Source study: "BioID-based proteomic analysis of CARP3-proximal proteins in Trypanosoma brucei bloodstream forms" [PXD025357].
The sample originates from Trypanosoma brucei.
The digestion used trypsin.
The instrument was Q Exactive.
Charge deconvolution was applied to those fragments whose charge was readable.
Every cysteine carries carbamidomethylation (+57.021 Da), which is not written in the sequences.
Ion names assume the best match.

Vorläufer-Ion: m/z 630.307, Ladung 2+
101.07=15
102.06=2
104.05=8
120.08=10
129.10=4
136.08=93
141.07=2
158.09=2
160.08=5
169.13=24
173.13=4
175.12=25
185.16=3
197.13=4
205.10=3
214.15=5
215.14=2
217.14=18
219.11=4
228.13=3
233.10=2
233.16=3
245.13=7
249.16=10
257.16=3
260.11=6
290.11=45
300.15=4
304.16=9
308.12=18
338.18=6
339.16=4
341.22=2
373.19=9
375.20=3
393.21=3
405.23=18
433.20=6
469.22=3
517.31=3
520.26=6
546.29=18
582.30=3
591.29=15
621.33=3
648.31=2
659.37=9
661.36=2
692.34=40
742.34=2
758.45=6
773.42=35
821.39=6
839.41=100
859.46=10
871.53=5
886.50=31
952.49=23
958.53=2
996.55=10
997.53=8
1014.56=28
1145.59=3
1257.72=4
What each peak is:
  175.12 y1
  405.23 y3
  520.26 y4
  591.29 y5
  692.34 y6
  839.41 y7
  952.49 y8
  308.12 b3
  158.09 y1-NH3
  257.16 y2-NH3
  821.39 y7-H2O
  290.11 b3-H2O
  104.05 immonium M
  120.08 immonium F
  136.08 immonium Y
Best match: GSYIFTADMVR
Posterior probability: 99%
PTMs: none
Calculated monoisotopic mass: 1258.6016 Da
Observed mass: 1258.599 Da
Residues the ladder does not order: G1-Y3, M9-V10